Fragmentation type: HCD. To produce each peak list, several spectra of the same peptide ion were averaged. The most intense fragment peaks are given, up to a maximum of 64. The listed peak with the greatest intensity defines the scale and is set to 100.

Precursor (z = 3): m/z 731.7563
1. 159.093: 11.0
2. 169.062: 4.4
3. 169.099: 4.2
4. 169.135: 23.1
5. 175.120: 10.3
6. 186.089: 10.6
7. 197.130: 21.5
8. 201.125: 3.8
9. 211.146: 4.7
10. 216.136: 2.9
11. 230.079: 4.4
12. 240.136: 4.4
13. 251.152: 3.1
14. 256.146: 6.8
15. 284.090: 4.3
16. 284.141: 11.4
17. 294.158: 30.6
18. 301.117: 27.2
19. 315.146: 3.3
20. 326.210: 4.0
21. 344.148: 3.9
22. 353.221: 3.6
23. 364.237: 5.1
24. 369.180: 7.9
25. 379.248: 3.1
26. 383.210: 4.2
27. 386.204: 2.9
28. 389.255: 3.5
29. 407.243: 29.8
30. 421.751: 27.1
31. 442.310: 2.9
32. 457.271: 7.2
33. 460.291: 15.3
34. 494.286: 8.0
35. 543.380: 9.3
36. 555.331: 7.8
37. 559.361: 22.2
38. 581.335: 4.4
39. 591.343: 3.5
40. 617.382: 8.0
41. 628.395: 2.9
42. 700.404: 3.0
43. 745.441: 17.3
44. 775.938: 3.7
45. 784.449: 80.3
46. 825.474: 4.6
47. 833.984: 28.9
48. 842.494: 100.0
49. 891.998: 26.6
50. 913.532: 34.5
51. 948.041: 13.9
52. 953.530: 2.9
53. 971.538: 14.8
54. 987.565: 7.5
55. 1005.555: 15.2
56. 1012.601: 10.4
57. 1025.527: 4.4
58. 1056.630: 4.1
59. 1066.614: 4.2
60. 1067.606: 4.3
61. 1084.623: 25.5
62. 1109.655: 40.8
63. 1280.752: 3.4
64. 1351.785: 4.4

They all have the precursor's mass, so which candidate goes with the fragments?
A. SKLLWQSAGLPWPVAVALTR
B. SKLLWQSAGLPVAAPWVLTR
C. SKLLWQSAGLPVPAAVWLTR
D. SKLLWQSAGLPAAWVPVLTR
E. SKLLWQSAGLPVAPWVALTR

Result: E, SKLLWQSAGLPVAPWVALTR.

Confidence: very strong
Peak annotations: 175.120 is y1; 389.255 is y3; 460.291 is y4; 559.361 is y5; 745.441 is y6; 842.494 is y7; 421.751 is y7^2; 913.532 is y8; 457.271 is y8^2; 1012.601 is y9; 1109.655 is y10; 555.331 is y10^2; 216.136 is b2; 442.310 is b4; 971.538 is b9; 1084.623 is b10; 591.343 is b11^2; 1280.752 is b12; 1351.785 is b13; 825.474 is b7-18; 953.530 is b9-18; 1066.614 is b10-18; 1067.606 is b10-17; 1056.630 is a10; 169.099 is int. AP; 169.135 is int. PV-28; 197.130 is int. PV; 211.146 is int. LP; 256.146 is int. PW-28; 284.141 is int. PW; 315.146 is int. WQ; 383.210 is int. PWV; 159.093 is imm W